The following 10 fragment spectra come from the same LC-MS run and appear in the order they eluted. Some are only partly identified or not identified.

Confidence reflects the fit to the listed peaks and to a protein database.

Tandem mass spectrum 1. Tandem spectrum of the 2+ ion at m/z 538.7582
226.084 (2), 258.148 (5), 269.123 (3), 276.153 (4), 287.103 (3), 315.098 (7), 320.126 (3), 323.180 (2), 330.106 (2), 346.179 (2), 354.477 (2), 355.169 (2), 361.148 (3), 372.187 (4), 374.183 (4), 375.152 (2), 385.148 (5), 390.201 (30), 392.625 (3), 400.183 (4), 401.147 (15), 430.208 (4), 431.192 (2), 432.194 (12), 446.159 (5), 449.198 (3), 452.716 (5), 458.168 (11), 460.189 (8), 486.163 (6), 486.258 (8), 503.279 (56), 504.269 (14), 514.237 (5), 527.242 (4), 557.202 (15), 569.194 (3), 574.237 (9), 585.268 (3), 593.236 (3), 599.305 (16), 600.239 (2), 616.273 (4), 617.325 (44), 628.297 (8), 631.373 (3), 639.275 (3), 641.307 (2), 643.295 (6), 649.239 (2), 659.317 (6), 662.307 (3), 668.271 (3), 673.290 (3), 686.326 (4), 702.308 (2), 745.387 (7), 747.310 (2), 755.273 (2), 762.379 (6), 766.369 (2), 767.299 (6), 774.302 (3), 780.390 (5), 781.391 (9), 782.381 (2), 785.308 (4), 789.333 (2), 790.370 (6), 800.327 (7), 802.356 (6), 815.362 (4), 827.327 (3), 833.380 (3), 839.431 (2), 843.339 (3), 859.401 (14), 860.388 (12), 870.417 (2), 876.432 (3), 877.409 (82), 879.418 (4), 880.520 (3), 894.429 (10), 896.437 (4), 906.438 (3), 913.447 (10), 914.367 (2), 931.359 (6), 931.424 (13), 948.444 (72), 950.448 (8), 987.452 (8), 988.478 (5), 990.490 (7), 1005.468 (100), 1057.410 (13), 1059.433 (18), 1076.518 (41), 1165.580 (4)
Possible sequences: {"AGAN(-nh3)YNINEK": 0.75, "something unlisted": 0.25}
Marked peaks:
internal GAN(-nh3) 226.084
y2-H2O 258.148
y2 276.153
y3-H2O 372.187
y3 390.201
y7-H2O++ 430.208
b5 460.189
y4-NH3 486.258
y4 503.279
b6-NH3 557.202
b6 574.237
y5-H2O 599.305
y5 617.325
y6-H2O 762.379
y6 780.390
y7-H2O 859.401
y7-NH3 860.388
y7 877.409
y8-NH3 931.424
y8 948.444
y9-H2O 987.452
y9 1005.468

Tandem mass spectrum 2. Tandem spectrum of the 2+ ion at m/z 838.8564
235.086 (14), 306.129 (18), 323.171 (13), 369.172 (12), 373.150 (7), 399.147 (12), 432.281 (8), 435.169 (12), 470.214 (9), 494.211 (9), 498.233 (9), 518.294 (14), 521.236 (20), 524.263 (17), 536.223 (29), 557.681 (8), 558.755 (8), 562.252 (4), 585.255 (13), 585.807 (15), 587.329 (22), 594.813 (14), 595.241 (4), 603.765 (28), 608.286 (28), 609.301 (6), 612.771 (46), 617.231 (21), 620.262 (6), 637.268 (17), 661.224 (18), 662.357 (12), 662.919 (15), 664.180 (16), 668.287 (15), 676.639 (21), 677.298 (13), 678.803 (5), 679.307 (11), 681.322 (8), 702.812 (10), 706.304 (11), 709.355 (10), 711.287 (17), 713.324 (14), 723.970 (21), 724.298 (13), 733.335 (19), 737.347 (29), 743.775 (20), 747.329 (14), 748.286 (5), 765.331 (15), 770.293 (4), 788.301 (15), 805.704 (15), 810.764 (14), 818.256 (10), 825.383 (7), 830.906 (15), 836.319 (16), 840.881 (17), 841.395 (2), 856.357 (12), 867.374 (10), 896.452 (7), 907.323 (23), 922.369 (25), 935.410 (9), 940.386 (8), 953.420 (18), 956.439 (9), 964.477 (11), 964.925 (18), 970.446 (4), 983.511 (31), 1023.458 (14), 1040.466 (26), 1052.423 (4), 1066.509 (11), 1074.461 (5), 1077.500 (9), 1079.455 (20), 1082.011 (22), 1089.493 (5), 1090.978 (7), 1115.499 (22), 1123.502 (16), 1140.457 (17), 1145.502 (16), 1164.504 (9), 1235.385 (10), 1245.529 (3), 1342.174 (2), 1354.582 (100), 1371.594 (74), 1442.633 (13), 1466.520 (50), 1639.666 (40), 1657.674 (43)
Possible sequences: {"APEAPAAESESTTEASE": 0.99}
Marked peaks:
y3 306.129
b4 369.172
y4 435.169
y5 536.223
internal PAAESE 585.255
y6 637.268
a8 709.355
y7 724.298
b8 737.347
y9-H2O 922.369
b10-H2O 935.410
y9 940.386
b10 953.420
b11 1040.466
b12-H2O 1123.502
y11 1140.457
b14 1371.594
b15 1442.633

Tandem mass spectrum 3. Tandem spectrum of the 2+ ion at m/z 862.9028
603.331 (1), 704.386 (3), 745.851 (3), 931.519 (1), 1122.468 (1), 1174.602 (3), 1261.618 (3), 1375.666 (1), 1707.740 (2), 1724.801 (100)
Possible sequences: {"AYN(deam)NSGGENITWNRK": 0.85, "AYNN(deam)SGGENITWNRK": 0.05}
Localization is not certain.
Marked peaks, assuming the first:
y4 603.331
y5 704.386
y13++ 745.851
y7 931.519
b11 1122.468
y10 1174.602
y11 1261.618
y12 1375.666
parent 1724.801

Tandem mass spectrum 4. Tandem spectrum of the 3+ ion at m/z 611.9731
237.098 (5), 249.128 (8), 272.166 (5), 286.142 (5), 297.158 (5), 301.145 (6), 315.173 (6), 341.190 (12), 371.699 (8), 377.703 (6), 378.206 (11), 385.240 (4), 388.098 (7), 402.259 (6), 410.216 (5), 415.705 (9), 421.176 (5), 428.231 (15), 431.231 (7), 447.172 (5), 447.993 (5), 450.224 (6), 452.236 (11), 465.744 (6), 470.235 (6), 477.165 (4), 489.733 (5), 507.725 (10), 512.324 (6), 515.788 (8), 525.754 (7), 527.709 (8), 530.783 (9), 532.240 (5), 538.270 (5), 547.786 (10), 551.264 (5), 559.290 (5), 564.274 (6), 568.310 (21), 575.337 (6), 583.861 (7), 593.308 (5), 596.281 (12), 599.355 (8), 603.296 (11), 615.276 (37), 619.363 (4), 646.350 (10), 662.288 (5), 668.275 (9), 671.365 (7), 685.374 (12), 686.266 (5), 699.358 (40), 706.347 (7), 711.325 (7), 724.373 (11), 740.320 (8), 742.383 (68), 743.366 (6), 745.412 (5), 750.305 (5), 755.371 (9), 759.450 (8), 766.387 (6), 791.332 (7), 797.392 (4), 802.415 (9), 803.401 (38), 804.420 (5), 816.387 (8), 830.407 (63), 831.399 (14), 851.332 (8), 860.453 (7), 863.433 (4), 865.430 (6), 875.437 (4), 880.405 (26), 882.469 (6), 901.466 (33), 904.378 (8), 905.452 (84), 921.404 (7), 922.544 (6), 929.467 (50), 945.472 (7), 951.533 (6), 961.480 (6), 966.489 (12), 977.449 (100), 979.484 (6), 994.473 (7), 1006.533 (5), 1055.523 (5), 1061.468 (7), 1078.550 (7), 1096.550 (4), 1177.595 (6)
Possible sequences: {"LNRPAM(ox)MVYGGSIHSGK": 0.75, "LNRPSMMVYGGSIHSGK": 0.10, "something unlisted": 0.15}
More than one sequence is compatible with the scan.
Marked peaks, assuming the first:
y8++ 371.699
y4-H2O 410.216
b7++ 415.705
y4 428.231
internal PAM(ox)M 447.172
a6 671.365
y7 685.374
b6 699.358
y8-H2O 724.373
y8 742.383
a7 802.415
b7 830.407
y9 905.452
b8 929.467

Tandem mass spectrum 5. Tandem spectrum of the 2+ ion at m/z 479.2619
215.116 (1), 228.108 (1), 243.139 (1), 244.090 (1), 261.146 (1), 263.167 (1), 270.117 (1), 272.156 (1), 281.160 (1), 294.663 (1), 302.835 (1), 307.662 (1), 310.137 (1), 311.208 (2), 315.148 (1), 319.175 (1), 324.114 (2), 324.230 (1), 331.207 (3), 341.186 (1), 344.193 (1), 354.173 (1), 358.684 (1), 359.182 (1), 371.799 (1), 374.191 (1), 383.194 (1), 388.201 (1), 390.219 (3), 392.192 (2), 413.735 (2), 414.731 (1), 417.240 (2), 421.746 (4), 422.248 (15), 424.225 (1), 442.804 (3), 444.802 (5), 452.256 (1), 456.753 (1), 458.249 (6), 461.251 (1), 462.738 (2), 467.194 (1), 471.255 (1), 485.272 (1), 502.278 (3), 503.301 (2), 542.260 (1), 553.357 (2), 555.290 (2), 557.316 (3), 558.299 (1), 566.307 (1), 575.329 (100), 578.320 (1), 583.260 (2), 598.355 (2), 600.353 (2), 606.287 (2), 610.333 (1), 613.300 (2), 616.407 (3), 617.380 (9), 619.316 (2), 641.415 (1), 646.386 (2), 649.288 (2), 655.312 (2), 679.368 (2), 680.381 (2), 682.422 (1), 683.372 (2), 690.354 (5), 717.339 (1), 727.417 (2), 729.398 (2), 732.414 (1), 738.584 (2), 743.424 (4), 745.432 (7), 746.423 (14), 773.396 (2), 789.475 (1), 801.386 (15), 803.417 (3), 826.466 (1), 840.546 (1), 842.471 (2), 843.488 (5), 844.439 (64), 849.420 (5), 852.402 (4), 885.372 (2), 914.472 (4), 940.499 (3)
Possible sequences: {"IAT(-h2o)DPFVGR": 0.85, "something unlisted": 0.15}
Marked peaks:
y2-NH3 215.116
y3 331.207
b4 383.194
y4-NH3 461.251
y5-NH3 558.299
y5 575.329
y6 690.354
y7 773.396
y8 844.439

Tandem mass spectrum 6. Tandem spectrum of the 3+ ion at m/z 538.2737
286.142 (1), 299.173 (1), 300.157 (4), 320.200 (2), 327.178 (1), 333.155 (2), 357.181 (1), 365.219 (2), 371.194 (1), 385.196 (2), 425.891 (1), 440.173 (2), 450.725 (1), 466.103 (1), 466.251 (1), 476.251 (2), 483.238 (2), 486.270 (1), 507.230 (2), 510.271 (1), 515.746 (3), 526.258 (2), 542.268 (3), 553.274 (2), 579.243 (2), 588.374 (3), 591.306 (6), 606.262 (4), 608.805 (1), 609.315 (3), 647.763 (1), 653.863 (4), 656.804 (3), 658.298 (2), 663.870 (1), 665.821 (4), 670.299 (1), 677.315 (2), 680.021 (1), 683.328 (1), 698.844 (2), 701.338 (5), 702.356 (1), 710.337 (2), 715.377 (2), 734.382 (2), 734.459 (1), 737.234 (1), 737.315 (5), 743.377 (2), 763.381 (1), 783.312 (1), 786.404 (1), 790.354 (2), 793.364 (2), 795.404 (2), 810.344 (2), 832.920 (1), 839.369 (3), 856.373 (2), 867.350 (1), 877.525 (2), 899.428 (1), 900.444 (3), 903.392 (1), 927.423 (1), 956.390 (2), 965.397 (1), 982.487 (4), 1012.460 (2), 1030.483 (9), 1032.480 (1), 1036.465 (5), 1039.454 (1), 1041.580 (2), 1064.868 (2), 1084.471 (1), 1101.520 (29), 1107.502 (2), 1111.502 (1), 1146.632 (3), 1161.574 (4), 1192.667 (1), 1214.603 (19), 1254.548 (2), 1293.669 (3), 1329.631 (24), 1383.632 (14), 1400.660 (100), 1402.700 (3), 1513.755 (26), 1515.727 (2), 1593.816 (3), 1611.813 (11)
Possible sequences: {"VLADLAMNH(cam)PEAFK": 0.70, "something unlisted": 0.30}
Marked peaks:
internal LAD 300.157
y3 365.219
internal ADLA 371.194
internal MNH(cam) 440.173
y4-H2O 476.251
y8-NH3++ 507.230
y8++ 515.746
y11-NH3++ 656.804
y8-H2O 1012.460
y8 1030.483
y9 1101.520
y10 1214.603
y11 1329.631
y12-NH3 1383.632
y12 1400.660
y13 1513.755

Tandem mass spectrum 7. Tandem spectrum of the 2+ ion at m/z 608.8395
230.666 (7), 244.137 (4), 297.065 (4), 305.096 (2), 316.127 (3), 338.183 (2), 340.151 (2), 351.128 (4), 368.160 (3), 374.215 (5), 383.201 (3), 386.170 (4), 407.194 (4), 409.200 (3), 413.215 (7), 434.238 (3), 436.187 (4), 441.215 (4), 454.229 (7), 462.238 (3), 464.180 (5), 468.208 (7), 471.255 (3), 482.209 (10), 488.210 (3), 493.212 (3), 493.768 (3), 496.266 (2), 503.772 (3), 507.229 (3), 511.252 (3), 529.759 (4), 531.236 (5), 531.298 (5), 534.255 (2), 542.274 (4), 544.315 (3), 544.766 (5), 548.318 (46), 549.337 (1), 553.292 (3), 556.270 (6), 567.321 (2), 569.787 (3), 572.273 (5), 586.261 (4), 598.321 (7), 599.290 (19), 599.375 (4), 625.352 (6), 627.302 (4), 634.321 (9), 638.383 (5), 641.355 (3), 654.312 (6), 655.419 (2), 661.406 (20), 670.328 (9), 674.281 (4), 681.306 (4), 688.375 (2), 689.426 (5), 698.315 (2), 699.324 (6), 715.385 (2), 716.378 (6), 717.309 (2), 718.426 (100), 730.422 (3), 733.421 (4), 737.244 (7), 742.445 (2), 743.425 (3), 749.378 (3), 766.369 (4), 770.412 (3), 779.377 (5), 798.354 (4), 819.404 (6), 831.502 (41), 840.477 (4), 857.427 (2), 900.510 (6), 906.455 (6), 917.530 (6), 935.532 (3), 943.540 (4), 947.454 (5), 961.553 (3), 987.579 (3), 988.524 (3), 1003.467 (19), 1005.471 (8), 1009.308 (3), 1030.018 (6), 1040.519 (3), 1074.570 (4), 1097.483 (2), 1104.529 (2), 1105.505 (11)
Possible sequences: {"AANELGLPLYR": 0.99}
Marked peaks:
y2 338.183
b4-H2O 368.160
b4 386.170
y3-NH3 434.238
y4-NH3 531.298
y4 548.318
b6 556.270
y5 661.406
y6 718.426
b8-NH3 749.378
y7 831.502
y8-NH3 943.540

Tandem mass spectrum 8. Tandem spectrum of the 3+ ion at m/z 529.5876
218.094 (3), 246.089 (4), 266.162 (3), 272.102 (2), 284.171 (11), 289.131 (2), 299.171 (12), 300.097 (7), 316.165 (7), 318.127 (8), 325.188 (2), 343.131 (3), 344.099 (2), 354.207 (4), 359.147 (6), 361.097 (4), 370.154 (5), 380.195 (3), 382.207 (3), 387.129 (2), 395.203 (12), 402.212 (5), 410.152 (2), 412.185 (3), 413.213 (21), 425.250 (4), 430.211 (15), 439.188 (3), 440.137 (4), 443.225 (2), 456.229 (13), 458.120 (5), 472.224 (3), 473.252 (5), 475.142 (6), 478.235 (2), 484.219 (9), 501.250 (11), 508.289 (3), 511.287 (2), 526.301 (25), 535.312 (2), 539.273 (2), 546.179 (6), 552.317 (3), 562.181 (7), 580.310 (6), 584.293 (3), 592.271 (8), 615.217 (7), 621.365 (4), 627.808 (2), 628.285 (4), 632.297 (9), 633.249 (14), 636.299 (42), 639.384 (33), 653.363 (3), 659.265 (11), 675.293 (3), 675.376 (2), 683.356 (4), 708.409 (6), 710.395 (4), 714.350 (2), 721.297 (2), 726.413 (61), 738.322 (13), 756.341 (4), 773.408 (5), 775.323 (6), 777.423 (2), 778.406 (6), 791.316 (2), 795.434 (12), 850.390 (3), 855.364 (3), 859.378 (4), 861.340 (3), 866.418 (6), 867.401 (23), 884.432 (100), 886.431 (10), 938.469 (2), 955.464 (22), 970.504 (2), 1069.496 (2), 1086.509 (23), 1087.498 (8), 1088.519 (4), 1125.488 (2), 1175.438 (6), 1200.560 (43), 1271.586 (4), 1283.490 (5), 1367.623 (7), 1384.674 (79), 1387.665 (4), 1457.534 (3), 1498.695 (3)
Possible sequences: no reliable match

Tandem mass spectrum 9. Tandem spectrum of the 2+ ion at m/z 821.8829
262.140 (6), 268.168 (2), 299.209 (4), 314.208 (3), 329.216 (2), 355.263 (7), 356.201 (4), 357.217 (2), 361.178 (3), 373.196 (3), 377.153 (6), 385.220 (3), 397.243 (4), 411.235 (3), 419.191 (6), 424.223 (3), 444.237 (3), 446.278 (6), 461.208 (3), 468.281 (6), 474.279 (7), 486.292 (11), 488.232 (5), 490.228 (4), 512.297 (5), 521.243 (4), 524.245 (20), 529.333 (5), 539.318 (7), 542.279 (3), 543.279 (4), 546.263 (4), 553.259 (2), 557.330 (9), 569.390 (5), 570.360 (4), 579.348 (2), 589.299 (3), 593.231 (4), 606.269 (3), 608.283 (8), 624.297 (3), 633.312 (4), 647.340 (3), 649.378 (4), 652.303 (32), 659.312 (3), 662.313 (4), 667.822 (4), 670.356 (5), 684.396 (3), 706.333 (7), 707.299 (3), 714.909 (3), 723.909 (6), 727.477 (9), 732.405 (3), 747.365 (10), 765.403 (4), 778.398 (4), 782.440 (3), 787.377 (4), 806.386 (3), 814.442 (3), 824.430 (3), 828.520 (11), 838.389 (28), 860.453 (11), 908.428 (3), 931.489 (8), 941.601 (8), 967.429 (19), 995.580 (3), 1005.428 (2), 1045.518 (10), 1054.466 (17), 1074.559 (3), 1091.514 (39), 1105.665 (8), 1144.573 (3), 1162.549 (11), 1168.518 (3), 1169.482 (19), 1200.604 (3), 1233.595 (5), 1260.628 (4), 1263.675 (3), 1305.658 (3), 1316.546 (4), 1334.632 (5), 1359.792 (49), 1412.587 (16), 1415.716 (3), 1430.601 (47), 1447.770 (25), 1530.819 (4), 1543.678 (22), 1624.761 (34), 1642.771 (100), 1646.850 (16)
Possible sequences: {"VLGGFN(deam)SEWQDFSR": 0.99}
Marked peaks:
a5 446.278
b5 474.279
y4 524.245
b6 589.299
y5 652.303
b7-NH3 659.312
y12-NH3++ 707.299
b8-H2O 787.377
y6 838.389
y7 967.429
y8 1054.466
y9 1169.482
y10 1316.546
y12-H2O 1412.587
y12 1430.601
y13 1543.678

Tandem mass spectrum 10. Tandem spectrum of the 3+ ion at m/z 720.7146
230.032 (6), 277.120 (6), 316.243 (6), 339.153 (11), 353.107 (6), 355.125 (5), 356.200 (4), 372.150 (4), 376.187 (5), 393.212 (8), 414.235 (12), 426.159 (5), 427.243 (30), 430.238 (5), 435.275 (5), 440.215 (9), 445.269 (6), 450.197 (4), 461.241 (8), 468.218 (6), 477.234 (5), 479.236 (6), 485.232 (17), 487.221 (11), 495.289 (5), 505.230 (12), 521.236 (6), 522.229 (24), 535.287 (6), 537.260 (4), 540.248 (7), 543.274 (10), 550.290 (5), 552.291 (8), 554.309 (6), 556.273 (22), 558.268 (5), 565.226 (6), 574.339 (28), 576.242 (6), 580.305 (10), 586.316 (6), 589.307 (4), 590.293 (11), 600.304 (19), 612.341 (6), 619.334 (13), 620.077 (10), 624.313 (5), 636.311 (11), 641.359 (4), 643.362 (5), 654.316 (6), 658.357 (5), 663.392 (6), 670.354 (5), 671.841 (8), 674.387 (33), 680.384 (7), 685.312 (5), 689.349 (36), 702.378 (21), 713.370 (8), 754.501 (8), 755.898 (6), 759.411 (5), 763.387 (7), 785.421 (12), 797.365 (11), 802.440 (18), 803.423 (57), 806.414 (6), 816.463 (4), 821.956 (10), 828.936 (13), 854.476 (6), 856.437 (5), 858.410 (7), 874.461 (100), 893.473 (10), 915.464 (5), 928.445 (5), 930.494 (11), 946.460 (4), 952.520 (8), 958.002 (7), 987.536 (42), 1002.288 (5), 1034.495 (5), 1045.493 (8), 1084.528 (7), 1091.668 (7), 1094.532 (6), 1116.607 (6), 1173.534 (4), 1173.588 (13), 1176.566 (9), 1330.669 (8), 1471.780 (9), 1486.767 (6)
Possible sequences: {"EVFEIALQNEIAETQAINK": 0.75, "something unlisted": 0.25}
Marked peaks:
internal FE 277.120
internal QNE 372.150
b3 376.187
y7-H2O++ 393.212
internal TQAI 414.235
y4 445.269
internal FEIA 461.241
a4 477.234
b4-H2O 487.221
b4 505.230
y10-NH3++ 550.290
b5-H2O 600.304
y6 674.387
b6 689.349
y14-NH3++ 763.387
y7-H2O 785.421
b7 802.440
y7 803.423
y8-H2O 856.437
y8 874.461
b8 930.494
y17-NH3++ 958.002
y9 987.536
y10 1116.607
b10 1173.588
y13 1471.780
b13 1486.767

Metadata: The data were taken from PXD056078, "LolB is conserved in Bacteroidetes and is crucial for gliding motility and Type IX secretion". Material from Flavobacterium johnsoniae was analysed. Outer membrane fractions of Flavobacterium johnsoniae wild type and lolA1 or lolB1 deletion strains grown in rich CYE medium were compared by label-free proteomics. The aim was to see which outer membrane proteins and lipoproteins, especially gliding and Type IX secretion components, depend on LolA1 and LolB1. The digest was prepared with trypsin. Spectra from timsTOF Pro.